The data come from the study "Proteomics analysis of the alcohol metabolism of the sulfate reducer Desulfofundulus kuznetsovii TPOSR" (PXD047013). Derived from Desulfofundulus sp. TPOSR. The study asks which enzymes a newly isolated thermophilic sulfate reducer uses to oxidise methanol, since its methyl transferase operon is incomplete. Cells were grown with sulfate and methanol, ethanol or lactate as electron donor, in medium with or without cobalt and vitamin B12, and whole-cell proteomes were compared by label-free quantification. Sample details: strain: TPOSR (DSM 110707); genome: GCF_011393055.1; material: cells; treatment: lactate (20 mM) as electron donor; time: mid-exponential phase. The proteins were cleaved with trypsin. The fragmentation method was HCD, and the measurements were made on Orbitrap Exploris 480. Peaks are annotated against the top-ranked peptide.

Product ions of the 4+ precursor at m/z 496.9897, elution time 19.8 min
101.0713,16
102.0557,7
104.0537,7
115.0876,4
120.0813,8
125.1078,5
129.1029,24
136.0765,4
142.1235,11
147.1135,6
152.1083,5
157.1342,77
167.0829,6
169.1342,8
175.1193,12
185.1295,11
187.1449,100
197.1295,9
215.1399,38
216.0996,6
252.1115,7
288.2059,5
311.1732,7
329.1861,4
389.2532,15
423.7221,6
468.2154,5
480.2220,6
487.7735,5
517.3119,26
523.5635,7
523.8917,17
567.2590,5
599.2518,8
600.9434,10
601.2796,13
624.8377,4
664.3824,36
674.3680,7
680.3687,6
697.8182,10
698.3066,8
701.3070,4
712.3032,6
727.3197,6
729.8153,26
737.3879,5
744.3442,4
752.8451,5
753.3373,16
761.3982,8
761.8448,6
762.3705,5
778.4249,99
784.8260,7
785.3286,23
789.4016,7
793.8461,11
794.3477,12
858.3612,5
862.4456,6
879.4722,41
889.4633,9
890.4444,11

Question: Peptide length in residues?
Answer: It contains 17 residues.

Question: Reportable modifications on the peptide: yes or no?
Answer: Yes. Modification(s): oxidation on M15.

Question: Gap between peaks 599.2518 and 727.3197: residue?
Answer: Here the gap is 128.0679, a match for glutamine (Q) with its residue mass of 128.0586.

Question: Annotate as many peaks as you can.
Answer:
y1 147.1135
y4 468.2154
y5 599.2518
y6 727.3197
y7 858.3612
y11²⁺ 701.3070
y12²⁺ 729.8153
y13²⁺ 793.8461
y14³⁺ 567.2590
y15³⁺ 600.9434
b2 185.1295
y1-H2O 129.1029
y12-CH4SO²⁺ 697.8182
y13-CH4SO²⁺ 761.8448
y13-NH3²⁺ 785.3286
a2 157.1342
immonium Q 101.0713
immonium M 104.0537
immonium Y 136.0765
y15³⁺+i 601.2796
y13²⁺+i 794.3477

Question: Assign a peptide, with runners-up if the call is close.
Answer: AITLQGYKDHMQMSM(+15.99)SK, strong

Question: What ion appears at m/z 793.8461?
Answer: mz=793.8461; ion=y13²⁺; description=the last 13 residues (QGYKDHMQMSMSK), charge 2+